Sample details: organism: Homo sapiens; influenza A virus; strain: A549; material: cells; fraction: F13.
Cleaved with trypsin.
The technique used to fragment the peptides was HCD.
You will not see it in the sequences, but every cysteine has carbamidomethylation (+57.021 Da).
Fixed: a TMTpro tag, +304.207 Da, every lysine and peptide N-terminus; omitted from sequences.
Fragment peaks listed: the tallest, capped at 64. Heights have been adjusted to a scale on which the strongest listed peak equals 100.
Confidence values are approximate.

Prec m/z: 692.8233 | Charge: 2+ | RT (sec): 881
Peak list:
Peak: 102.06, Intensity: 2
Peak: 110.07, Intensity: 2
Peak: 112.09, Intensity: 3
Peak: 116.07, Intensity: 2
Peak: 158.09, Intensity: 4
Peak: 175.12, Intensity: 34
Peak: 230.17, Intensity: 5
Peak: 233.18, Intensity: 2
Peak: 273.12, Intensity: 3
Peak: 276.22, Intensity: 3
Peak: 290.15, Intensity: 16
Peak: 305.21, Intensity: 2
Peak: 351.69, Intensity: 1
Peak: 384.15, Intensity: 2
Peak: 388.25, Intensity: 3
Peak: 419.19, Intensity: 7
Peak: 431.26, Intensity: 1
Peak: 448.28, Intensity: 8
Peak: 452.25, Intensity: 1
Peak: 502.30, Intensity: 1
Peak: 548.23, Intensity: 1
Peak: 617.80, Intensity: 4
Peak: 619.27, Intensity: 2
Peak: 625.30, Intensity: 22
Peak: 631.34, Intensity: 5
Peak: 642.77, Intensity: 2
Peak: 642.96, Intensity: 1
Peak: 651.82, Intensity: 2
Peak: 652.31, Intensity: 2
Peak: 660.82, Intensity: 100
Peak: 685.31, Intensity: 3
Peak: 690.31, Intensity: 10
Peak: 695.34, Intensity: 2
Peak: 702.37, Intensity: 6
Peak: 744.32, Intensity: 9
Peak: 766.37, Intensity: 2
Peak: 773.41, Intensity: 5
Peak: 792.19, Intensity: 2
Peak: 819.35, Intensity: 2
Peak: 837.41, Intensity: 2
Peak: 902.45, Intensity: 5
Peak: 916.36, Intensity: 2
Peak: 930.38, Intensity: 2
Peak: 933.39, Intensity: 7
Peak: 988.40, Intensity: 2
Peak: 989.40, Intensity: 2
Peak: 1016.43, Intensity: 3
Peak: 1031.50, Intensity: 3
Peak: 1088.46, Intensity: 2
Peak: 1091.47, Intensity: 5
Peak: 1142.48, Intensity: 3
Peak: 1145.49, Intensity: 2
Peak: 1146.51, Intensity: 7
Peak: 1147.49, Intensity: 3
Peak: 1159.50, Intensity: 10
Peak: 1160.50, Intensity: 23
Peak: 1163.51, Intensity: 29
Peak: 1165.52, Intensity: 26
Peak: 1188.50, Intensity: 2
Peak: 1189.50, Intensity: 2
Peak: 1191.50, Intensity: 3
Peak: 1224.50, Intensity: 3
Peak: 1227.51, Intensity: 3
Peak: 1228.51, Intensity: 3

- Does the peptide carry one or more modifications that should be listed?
  Yes, oxidation on M1.

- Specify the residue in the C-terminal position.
  Arginine, i.e. R.

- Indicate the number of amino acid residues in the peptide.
  Number of residues: 9.

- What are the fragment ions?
  175.12 y(1) +R, 290.15 y(2) +D, 419.19 y(3) +E, 548.23 y(4) +E, 619.27 y(5) +A, 690.31 y(6) +A, 819.35 y(7) +E, 933.39 y(8) +N, 452.25 b(1) +M[Oxidation], 695.34 b(3) +NE, 766.37 b(4) +A, 837.41 b(5) +A, 158.09 y(1)-NH3, 273.12 y(2)-NH3, 916.36 y(8)-NH3, 502.30 b(2)-CH4SO, 631.34 b(3)-CH4SO, 702.37 b(4)-CH4SO, 773.41 b(5)-CH4SO, 902.45 b(6)-CH4SO, 1031.50 b(7)-CH4SO, 660.82 parent-CH4SO++, 102.06 imm(E), 112.09 imm(R-NH3), 305.21 tag ion

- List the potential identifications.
  M[Oxidation]NEAAEEDR
Est. probability: 0.99